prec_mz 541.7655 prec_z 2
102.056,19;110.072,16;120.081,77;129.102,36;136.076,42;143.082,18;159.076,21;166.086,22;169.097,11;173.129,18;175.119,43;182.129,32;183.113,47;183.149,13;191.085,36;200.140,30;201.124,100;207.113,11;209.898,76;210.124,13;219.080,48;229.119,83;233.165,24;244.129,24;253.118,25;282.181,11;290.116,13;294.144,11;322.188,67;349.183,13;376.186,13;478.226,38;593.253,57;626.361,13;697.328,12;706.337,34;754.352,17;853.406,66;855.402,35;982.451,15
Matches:
  QVTGPYDFR, 0.95
Mods: none
Molecular formula: C49H71N13O15
Calculated mass: 1081.5193 Da
Precursor mass error: -2.6 ppm
Explained intensity: 26%
Bond coverage: 5 of 8
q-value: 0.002
Protein match: Uncharacterized protein (BOX15_Mlig027495g1, A0A267FUZ5)
Neutral mass: 1081.516 Da
Residues the ladder does not order: Q1-V2, P5-D7
Marked peaks: 120.081 is Imm-F | 136.076 is Imm-Y | 175.119 is y1 | 200.140 is a2 | 210.124 is b2-18 | 322.188 is y2 | 697.328 is y5 | 754.352 is y6 | 855.402 is y7
Likely interfering peptide: VEFLDESSR (2+, m/z 541.26): 229.119 is b2 | 349.183 is y3 | 376.186 is b3 | 478.226 is y4 | 593.253 is y5 | 706.337 is y6 | 853.406 is y7 | 982.451 is y8

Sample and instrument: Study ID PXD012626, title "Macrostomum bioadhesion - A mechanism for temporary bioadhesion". This one is from Macrostomum lignano. The sample: strain: DV1. Digestion protease: trypsin. The peptide ions were fragmented by HCD; the mass spectrometer was Q Exactive.